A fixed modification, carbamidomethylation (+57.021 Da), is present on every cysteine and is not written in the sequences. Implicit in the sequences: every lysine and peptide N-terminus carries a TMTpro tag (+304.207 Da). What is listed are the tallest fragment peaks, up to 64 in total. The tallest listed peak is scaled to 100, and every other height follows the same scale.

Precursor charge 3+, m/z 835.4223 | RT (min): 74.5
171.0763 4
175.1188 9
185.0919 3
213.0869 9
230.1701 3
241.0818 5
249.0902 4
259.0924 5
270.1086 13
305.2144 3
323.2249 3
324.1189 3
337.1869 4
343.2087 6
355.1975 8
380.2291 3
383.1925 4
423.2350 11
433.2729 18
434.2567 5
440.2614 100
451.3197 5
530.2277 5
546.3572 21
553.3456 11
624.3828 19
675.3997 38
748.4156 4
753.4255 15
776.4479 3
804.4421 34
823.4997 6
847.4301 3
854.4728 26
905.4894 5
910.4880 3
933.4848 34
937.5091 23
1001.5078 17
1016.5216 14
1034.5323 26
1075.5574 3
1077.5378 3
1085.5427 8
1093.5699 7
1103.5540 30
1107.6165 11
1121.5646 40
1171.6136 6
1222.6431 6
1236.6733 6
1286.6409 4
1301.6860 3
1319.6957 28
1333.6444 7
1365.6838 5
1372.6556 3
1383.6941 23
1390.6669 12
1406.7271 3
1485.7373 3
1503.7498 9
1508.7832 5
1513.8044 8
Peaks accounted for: y1 at 175.1188, SP internal at 185.0919, PD internal at 213.0869, EE-H2O internal at 241.0818, M[Oxidation]T internal at 249.0902, EE internal at 259.0924, PDG internal at 270.1086, cleaved tag at 305.2144, y3 at 343.2087, PDGI internal at 383.1925, y4-NH3 at 423.2350, b1 at 433.2729, y4 at 440.2614, PDGIM[Oxidation] internal at 530.2277, b2 at 546.3572, y5 at 553.3456, y6 at 624.3828, b3 at 675.3997, y7 at 753.4255, a4 at 776.4479, b4 at 804.4421, y8 at 854.4728, a5 at 905.4894, b5 at 933.4848, y9-CH4SO at 937.5091, y9 at 1001.5078, b6-H2O at 1016.5216, b6 at 1034.5323, a7 at 1093.5699, b7-H2O at 1103.5540, y11-CH4SO at 1107.6165, b7 at 1121.5646, y11 at 1171.6136, y12-CH4SO at 1222.6431, y12 at 1286.6409, y13-CH4SO at 1319.6957, b9 at 1333.6444, y13-H2O at 1365.6838, b10-H2O at 1372.6556, y13 at 1383.6941, b10 at 1390.6669, y14-CH4SO at 1406.7271, b11-H2O at 1485.7373, b11 at 1503.7498
Best match: QLEEETSPDGIM[Oxidation]TEALPPAR (high, 99%)
Mods: oxidation on M12
Chemical formula: C100[13C]7H175N25[15N]2O39S
Calculated monoisotopic mass: 2503.2437 Da
Precursor error: +0.6 ppm
Explained intensity: 88%
Bond coverage: 18 of 19
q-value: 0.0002
From protein: NADH dehydrogenase [ubiquinone] 1 beta subcomplex subunit 9 (Ndufb9, B5DER0)
Protein positions: 139-158
Taxon: Rattus norvegicus
Order not shown by the fragments: P18-A19

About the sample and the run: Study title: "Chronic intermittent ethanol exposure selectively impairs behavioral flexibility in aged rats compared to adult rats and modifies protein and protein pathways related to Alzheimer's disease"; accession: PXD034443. Sample species: Rattus norvegicus. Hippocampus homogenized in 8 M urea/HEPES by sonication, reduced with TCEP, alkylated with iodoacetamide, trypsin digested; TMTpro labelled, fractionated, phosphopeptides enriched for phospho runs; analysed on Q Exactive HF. Protein digestion was performed with trypsin. Instrument: Q Exactive HF.